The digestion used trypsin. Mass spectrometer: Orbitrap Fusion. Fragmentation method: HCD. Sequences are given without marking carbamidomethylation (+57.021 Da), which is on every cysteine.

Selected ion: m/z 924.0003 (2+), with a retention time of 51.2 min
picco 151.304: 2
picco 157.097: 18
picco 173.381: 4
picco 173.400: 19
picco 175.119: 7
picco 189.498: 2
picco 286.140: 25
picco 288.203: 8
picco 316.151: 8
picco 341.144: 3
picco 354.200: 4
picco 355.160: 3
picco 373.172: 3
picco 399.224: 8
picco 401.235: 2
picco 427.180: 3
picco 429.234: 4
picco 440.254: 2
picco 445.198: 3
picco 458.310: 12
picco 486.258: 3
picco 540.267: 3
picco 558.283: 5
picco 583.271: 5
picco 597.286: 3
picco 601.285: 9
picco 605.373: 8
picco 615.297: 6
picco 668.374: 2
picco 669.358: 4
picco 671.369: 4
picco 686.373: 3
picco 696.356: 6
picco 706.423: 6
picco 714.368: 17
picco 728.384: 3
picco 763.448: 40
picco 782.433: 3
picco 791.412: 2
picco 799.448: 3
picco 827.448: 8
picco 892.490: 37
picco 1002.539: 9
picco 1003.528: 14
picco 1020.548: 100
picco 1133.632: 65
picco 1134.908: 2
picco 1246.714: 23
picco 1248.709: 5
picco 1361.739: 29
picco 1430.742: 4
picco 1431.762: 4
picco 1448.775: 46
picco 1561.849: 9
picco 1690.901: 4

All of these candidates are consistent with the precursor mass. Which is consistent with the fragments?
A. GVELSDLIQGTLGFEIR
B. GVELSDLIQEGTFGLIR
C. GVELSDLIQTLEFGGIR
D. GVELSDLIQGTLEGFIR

Pick B, GVELSDLIQEGTFGLIR.

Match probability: 99%
Ion assignments:
- y1, 175.12
- y2, 288.20
- y4, 458.31
- y5, 605.37
- y6, 706.42
- y7, 763.45
- y8, 892.49
- y9, 1020.55
- y10, 1133.63
- y11, 1246.71
- y12, 1361.74
- y13, 1448.78
- y14, 1561.85
- y15, 1690.90
- b2, 157.10
- b3, 286.14
- b4, 399.22
- b5, 486.26
- b6, 601.29
- b7, 714.37
- b8, 827.45
- y9-H2O, 1002.54
- y9-NH3, 1003.53
- y13-NH3, 1431.76
- b6-H2O, 583.27
- b7-H2O, 696.36
- a7, 686.37
- int LSD, 316.15
- int VELS, 429.23